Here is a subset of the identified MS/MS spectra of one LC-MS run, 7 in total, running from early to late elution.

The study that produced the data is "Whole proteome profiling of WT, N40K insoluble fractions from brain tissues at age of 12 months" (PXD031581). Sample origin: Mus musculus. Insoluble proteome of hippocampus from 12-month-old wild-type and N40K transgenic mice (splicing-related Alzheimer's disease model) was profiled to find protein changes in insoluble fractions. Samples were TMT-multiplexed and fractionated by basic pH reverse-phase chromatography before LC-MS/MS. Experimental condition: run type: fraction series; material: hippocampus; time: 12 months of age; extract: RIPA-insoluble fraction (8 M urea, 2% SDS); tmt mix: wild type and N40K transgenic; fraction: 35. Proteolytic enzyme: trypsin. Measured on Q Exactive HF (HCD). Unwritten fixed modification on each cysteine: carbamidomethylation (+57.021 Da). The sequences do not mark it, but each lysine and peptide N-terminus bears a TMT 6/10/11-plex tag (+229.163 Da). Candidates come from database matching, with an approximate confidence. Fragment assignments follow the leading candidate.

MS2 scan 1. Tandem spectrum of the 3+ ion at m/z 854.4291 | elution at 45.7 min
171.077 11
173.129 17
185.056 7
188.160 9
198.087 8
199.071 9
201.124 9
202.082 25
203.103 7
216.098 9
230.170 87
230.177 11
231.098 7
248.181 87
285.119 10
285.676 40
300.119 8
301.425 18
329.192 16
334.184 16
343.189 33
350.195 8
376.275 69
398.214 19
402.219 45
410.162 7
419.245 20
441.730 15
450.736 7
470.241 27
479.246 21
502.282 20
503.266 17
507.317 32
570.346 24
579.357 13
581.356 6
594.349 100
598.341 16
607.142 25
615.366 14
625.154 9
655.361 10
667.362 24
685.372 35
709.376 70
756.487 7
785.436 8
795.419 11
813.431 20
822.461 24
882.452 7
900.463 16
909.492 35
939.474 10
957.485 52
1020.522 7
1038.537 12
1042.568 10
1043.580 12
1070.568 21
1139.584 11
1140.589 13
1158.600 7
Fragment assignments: y1 +K (376.275), y2 +M (507.317), y3 +S (594.349), y4 +D (709.376), y5 +L (822.461), y6 +S (909.492), y7 +E (1038.537), y8 +T (1139.584), b2 +GD (402.219), y7-18 (1020.522), b4-64 (598.341), b5-64 (685.372), b6-64 (813.431), b7-64 (900.463), b8-64 (957.485), b9-64 (1070.568), tag ion (230.170), y8 iso1 (1140.589)
Best match: GDM(ox)ISQSGLSNSTESLDSMK
ID confidence: 90%
Error: +9.8 ppm
Protein's organism: Mus musculus

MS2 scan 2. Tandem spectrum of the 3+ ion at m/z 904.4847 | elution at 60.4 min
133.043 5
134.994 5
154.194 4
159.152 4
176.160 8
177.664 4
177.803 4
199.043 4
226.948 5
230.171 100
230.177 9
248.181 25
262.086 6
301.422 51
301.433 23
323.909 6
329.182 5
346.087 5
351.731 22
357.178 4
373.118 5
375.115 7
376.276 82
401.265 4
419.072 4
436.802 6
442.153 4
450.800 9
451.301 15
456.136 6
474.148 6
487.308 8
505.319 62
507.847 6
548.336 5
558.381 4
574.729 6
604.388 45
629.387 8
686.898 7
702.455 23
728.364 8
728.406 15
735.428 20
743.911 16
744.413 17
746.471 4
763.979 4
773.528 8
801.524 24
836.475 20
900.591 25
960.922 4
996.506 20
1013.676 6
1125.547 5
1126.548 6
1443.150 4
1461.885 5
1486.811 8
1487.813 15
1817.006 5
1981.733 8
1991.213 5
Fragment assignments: y1 +K (376.276), y2 +E (505.319), y3 +V (604.388), y4 +M (735.428), y5 +T (836.475), y6 +C (996.506), y7 +E (1125.547), b2 +KD (702.455), b2^2 (351.731), b3 +V (801.524), b3^2 (401.265), b4 +V (900.591), b4^2 (450.800), b5 +I (1013.676), b9 (1486.811), b9^2 (743.911), y2-18 (487.308), a3 (773.528), internal CT (262.086), internal DDD (346.087), internal IQD (357.178), internal QDDD (474.148), immonium C(cam) (133.043), tag ion (230.171), b4^2 iso1 (451.301), b9^2 iso1 (744.413), y7 iso1 (1126.548), b9 iso1 (1487.813)
Best match: KDVVIQDDDVECTMVEK via the M+1 peak
ID confidence: 90%

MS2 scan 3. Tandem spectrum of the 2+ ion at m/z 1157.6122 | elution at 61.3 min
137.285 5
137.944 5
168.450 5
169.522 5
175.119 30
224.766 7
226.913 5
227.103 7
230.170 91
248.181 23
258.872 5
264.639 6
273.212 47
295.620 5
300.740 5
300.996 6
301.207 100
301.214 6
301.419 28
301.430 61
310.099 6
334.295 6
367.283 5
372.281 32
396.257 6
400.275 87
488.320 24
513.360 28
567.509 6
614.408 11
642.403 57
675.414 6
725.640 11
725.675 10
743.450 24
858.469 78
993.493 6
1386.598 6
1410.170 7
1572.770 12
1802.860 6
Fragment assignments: y1 +R (175.119), y4 +SLI (488.320), y8 (858.469), b1 +A (301.207), b2 +V (400.275), b3 +L (513.360), b4 +E (642.403), b5 +T (743.450), a1 (273.212), a2 (372.281), a4 (614.408), internal PE (227.103), tag ion (230.170)
Best match: AVLETPSTQGQDGSPESLIR
ID confidence: 90%
Error: +3.6 ppm
Protein's organism: Mus musculus

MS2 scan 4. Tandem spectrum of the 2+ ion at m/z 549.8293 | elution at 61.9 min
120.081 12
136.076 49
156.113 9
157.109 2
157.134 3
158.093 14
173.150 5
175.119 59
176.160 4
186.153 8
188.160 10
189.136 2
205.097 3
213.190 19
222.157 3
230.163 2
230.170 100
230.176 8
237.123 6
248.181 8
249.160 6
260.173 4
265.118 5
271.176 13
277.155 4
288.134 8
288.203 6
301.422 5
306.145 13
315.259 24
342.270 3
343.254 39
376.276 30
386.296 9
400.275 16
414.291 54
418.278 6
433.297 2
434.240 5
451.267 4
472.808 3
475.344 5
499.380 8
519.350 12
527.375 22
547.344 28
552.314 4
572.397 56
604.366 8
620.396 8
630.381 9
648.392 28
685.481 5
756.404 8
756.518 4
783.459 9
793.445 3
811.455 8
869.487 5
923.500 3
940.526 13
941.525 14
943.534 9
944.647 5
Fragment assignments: y1 +R (175.119), y2 +L (288.203), y3 +Y (451.267), y4 +T (552.314), y6 +GF (756.404), b1 +L (343.254), b2 +G (400.275), b3 +F (547.344), b4 +T (648.392), b5 +Y (811.455), y1-18 (157.109), y1-17 (158.093), y2-17 (271.176), y3-17 (434.240), b4-18 (630.381), b5-18 (793.445), a1 (315.259), a3 (519.350), a4 (620.396), a5 (783.459), internal GFT-18 (288.134), internal GFT (306.145), immonium F (120.081), immonium Y (136.076), tag ion (230.170)
Best match: LGFTYLR
ID confidence: 99%
Error: +0.4 ppm

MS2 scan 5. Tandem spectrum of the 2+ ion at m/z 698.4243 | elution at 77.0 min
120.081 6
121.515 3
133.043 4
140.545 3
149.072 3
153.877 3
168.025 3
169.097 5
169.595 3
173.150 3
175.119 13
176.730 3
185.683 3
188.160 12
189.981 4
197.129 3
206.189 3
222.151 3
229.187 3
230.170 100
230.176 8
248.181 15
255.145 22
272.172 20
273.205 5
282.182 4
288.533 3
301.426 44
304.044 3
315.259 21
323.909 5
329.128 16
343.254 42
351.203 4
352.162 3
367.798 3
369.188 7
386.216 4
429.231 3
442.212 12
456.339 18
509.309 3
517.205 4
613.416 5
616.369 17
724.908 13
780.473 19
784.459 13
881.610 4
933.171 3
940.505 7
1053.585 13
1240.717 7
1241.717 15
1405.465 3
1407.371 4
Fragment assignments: y1 +R (175.119), y2 +P (272.172), y3 +N (386.216), y7 (780.473), y8 +C (940.505), y9 +I (1053.585), b1 +L (343.254), b2 +I (456.339), b3 +C (616.369), b5 +PA (784.459), y2-17 (255.145), y3-17 (369.188), a1 (315.259), internal PAI (282.182), internal CPA (329.128), internal ICPA (442.212), internal PAILN (509.309), immonium C(cam) (133.043), tag ion (230.170)
Best match: LICPAILNPR
ID confidence: 99%
Error: +5.0 ppm
Protein's organism: Mus musculus

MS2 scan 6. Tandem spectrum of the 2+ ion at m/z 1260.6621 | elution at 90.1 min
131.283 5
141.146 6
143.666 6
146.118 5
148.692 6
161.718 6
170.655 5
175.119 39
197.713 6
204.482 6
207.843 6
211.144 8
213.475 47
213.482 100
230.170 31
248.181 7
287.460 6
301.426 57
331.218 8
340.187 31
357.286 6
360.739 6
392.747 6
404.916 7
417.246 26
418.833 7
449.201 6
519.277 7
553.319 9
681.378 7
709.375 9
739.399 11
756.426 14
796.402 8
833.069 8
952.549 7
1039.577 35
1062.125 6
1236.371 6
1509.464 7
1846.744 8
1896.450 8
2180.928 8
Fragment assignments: y1 +R (175.119), y3 +LE (417.246), y6 +PLE (756.426), y8 +PV (952.549), y9 +S (1039.577), b1 +T (331.218), b4 +SYQ (709.375), b5 +S (796.402), y6-17 (739.399), a3 (553.319), a4 (681.378), internal PLE (340.187), tag ion (230.170)
Best match: TSYQSLTELNDSPVPLELER
ID confidence: 90%
Error: +5.5 ppm
Protein's organism: Mus musculus

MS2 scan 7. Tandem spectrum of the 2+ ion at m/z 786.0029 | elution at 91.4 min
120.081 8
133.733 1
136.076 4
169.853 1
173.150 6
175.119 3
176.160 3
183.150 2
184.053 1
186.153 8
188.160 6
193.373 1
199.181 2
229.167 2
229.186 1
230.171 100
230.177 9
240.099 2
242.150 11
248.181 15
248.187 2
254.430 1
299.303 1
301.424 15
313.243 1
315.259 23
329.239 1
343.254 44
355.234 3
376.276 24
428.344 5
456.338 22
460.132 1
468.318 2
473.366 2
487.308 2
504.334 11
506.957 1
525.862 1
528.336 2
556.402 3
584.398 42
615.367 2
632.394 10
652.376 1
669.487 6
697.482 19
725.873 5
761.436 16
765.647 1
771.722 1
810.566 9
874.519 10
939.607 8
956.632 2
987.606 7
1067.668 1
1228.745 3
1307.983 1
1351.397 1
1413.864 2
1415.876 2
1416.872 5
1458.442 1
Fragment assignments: y1 +K (376.276), y2 +Q (504.334), y3 +Q (632.394), y4 +E (761.436), y5 +I (874.519), y6 +L (987.606), y8 +LQ (1228.745), b1 +L (343.254), b2 +L (456.338), b3 +Q (584.398), b4 +L (697.482), b5 +I (810.566), b6 +E (939.607), b7 +Q (1067.668), y2-17 (487.308), y3-17 (615.367), a1 (315.259), a2 (428.344), a3 (556.402), a4 (669.487), internal LQ (242.150), internal LQL (355.234), internal LQLI (468.318), tag ion (230.171)
Best match: LLQLIEQQK
ID confidence: 99%
Error: +3.4 ppm
Protein's organism: Mus musculus